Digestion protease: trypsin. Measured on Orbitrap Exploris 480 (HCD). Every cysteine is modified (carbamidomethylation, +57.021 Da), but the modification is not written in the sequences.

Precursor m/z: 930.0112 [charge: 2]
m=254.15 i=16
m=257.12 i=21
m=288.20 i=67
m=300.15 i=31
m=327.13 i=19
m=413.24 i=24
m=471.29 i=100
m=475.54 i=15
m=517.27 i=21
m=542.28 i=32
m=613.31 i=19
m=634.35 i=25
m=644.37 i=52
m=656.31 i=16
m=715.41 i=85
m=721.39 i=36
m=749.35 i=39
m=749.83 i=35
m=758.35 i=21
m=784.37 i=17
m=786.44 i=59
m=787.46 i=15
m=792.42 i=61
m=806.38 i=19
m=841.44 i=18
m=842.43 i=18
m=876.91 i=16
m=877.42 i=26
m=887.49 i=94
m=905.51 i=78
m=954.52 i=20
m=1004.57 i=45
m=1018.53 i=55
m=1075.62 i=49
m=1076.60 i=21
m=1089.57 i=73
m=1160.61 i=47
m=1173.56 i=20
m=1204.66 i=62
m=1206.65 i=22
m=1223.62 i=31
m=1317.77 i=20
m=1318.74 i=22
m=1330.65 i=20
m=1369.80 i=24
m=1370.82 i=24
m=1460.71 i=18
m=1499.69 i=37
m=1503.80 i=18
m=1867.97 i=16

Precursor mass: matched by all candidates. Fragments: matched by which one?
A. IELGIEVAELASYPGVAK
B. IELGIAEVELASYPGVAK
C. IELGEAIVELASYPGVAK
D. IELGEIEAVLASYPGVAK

(D)

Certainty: 99%
Interpreted peaks: 471.29 y5, 634.35 y6, 721.39 y7, 792.42 y8, 905.51 y9, 1004.57 y10, 1075.62 y11, 1204.66 y12, 1503.80 y15, 413.24 b4, 542.28 b5, 954.52 b9, 887.49 y9-H2O, 254.15 int. PGV, 300.15 int. ELG